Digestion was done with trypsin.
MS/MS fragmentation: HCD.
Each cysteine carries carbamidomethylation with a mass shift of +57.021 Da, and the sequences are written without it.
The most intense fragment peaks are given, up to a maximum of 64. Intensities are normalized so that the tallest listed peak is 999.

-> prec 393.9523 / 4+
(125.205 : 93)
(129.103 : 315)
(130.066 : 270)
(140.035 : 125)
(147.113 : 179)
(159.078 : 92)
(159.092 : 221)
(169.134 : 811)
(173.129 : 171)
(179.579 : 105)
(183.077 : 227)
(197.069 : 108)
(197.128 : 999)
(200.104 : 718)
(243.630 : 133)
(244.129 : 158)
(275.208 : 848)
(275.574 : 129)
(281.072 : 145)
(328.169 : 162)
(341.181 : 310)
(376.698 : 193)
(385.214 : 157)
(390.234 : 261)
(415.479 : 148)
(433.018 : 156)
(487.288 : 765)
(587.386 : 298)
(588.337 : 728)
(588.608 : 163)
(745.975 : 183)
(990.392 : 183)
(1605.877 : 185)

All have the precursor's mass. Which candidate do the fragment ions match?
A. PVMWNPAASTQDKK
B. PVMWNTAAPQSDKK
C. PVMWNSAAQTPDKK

PVMWNSAAQTPDKK, option C. Compare the matched b and y ions: 5 for A, 5 for B and 7 for C.

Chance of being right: 99%
Peak annotations: y1 at 147.113, y2 at 275.208, y3 at 390.234, y4 at 487.288, y5 at 588.337, b2 at 197.128, b3 at 328.169, y1-18 at 129.103, y7-18^2+ at 385.214, a2 at 169.134, int. SA at 159.078, int. AQ at 200.104, int. DK at 244.129, int. PDK at 341.181, imm(W) at 159.092